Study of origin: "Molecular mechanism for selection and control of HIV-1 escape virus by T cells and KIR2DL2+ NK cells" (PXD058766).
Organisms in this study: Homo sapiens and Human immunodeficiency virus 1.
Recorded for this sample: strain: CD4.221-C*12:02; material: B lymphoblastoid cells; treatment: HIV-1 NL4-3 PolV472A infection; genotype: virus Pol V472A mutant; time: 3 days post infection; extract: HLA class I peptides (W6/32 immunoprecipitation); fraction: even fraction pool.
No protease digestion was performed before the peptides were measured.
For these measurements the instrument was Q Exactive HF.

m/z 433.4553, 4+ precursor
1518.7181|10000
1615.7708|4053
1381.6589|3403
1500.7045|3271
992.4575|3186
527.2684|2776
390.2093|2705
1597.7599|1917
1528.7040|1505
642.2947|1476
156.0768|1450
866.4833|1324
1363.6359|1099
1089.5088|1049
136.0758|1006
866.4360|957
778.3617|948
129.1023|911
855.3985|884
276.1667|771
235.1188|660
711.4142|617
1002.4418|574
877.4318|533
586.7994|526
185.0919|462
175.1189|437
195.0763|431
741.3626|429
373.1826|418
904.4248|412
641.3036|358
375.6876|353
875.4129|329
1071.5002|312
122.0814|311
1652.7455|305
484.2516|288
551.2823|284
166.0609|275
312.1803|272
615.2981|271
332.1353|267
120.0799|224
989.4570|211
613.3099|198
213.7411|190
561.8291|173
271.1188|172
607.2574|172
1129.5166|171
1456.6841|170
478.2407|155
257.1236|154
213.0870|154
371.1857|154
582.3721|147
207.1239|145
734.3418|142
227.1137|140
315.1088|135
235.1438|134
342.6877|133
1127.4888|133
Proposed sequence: DPHGRTYYVDHNTR
Assignment confidence: very high
Modified residues: none; Theoretical neutral mass: 1729.7921 Da; Share of listed intensity explained: 64%; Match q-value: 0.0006; Protein: NEDD4-like E3 ubiquitin-protein ligase WWP1 (WWP1, Q9H0M0); Organism: Homo sapiens; Measured neutral mass: 1729.792 Da; Residues whose order the peaks leave open: G4-Y7
Annotation:
- y(12), 1518.7181
- y(13), 1615.7708
- y(11), 1381.6589
- y(12)-18, 1500.7045
- y(4), 527.2684
- y(3), 390.2093
- y(13)-18, 1597.7599
- y(5), 642.2947
- b(9), 1089.5088
- immonium Y, 136.0758
- y(2), 276.1667
- internal PH, 235.1188
- a(2), 185.0919
- y(1), 175.1189
- b(2)-18, 195.0763
- y(6), 741.3626
- y(3)-17, 373.1826
- y(7), 904.4248
- b(9)-18, 1071.5002
- b(3)-18, 332.1353
- internal GRTY, 478.2407
- b(2), 213.0870
- y(6)(2+), 371.1857
- internal PH-28, 207.1239